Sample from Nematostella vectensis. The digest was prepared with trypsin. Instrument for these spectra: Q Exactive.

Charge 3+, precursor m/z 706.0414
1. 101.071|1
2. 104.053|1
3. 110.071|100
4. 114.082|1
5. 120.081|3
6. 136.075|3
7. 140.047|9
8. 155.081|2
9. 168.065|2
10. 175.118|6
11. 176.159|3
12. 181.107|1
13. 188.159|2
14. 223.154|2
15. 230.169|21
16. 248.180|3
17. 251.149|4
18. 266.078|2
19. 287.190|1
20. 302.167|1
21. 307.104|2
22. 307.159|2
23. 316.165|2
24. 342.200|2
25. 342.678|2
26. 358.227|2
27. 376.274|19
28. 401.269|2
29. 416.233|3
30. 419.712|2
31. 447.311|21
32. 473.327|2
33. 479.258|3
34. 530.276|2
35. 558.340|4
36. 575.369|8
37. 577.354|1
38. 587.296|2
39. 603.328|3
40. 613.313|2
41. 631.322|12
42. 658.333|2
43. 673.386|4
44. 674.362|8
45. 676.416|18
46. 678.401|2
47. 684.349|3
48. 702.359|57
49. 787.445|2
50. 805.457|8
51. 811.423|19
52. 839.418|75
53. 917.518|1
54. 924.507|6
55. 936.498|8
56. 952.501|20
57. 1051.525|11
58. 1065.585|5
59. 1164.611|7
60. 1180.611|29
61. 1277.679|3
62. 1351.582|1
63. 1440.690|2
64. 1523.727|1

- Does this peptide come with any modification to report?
  Yes. To report: a TMT 6/10/11-plex tag on the N-terminus and a TMT 6/10/11-plex tag on K15.

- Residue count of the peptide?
  Residue count: 15.

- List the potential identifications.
  (+229.16)-GENTAHLLDMETQAK(+229.16)
Probability correct: 99%

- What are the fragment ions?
  imm Q (101.071) | imm M (104.053) | imm H (110.071) | int(HL-CO) (223.154) | whole tag (230.169) | int(HL) (251.149) | b(1) (287.190) | int(LLD) (342.200) | y(1) (376.274) | b(2) (416.233) | y(2) (447.311) | int(HLLD) (479.258) | b(3) (530.276) | y(3)-NH3 (558.340) | y(3) (575.369) | a(4) (603.328) | b(4)-H2O (613.313) | b(4) (631.322) | a(5) (674.362) | y(4) (676.416) | b(5)-H2O (684.349) | b(5) (702.359) | y(5)-H2O (787.445) | y(5) (805.457) | a(6) (811.423) | b(6) (839.418) | a(7) (924.507) | y(6) (936.498) | b(7) (952.501) | y(7) (1051.525) | b(8) (1065.585) | y(8) (1164.611) | b(9) (1180.611) | b(11) (1440.690) | b(12)-H2O (1523.727)

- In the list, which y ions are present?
  y1, y2, y3, y4, y5, y6, y7 and y8.